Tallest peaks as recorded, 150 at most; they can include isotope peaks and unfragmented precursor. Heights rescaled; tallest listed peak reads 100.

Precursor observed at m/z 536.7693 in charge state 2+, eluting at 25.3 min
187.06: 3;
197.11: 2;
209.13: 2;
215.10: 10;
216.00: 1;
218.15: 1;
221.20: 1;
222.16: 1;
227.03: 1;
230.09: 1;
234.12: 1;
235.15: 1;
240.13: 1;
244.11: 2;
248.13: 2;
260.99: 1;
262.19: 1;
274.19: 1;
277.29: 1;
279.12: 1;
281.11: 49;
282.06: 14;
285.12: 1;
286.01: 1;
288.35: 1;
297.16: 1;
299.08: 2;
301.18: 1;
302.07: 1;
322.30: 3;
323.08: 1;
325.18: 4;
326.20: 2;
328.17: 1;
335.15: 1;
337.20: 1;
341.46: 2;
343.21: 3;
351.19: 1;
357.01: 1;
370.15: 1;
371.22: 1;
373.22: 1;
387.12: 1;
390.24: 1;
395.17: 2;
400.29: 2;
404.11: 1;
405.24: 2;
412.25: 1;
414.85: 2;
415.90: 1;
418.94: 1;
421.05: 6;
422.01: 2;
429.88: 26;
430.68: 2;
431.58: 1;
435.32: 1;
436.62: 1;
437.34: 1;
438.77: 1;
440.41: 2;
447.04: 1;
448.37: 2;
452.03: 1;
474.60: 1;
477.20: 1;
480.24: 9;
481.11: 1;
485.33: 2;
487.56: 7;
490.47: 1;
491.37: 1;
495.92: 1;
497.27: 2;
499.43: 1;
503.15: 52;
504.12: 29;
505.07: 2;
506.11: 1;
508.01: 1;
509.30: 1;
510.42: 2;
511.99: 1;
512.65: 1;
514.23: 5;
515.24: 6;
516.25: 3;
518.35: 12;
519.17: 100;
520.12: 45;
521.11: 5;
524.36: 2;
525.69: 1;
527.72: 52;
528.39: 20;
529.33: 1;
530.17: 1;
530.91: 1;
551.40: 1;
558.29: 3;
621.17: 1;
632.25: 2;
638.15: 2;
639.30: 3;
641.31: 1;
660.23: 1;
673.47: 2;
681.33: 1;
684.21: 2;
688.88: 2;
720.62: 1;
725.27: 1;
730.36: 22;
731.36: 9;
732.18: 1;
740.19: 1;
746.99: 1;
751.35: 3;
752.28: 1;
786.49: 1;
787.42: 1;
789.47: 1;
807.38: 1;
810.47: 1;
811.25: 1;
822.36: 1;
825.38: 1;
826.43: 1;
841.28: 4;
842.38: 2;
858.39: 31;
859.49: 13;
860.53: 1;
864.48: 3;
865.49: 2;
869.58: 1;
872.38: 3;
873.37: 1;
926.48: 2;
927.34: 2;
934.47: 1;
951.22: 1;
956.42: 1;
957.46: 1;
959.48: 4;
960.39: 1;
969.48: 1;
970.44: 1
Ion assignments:
248.13 → y2
558.29 → y4
730.36 → y6
858.39 → y7
429.88 → y7^2
959.48 → y8
480.24 → y8^2
215.10 → b2
343.21 → b3
515.24 → b5
841.28 → y7-17
197.11 → b2-18
325.18 → b3-18
187.06 → a2
527.72 → precursor-18^2
516.25 → b5 isotope
731.36 → y6 isotope
842.38 → y7-17 isotope
859.49 → y7 isotope
960.39 → y8 isotope
Call: LTQGDYFTK
Probability correct: 99%
Other contenders: nothing close
PTMs: none
Elemental formula: C49H73N11O16
Theoretical neutral mass: 1071.5237 Da
Precursor error: +0.3 ppm
Matched intensity: 30%
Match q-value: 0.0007
Taxon: Homo sapiens
Order not shown by the fragments: G4-D5, Y6-F7, T8-K9

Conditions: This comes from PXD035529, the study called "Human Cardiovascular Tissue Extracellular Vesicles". Sample conditions: organism: Homo sapiens; material: carotid artery tissue extracellular vesicles. The protease used was trypsin. How were the spectra acquired? On Orbitrap Fusion Lumos, using CID. Fragment tolerance: 0.5 m/z.